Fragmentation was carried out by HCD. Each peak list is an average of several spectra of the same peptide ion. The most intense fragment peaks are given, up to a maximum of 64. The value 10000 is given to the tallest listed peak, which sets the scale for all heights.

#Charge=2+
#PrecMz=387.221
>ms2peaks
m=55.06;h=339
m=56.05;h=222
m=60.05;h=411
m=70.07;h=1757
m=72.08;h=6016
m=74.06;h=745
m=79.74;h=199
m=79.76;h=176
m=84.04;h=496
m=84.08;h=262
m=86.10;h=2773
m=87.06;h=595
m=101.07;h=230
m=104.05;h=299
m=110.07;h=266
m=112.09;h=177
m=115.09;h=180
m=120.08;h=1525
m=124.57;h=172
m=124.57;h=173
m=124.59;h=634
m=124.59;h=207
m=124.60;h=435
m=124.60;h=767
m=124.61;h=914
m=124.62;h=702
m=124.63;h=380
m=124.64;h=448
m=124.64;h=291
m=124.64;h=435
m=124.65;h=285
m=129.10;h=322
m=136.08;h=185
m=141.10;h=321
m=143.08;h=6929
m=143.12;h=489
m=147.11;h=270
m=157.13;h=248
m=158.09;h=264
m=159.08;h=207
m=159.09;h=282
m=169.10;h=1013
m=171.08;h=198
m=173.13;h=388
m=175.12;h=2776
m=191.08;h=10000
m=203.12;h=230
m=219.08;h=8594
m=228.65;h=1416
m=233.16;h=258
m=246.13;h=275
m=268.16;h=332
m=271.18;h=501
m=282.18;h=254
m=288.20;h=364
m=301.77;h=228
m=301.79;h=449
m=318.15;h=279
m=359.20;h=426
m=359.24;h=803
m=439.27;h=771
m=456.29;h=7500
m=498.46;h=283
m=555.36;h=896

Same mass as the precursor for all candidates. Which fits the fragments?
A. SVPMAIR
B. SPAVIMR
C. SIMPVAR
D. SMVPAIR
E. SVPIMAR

Selected: D, SMVPAIR. b and y ions with a match: 3 for A, 1 for B, 1 for C, 8 for D and 1 for E.

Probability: 0.98
Peak annotations: 60.05 = a1 | 70.07 = imm(P) | 72.08 = imm(V) | 86.10 = imm(L/I) | 104.05 = imm(M) | 112.09 = imm(R-17) | 141.10 = int PA-28 | 158.09 = y1-17 | 169.10 = int PA | 175.12 = y1 | 191.08 = a2 | 219.08 = b2 | 228.65 = y4(2+) | 268.16 = int VPA | 271.18 = y2-17 | 282.18 = int PAI | 288.20 = y2 | 318.15 = b3 | 359.24 = y3 | 439.27 = y4-17 | 456.29 = y4 | 555.36 = y5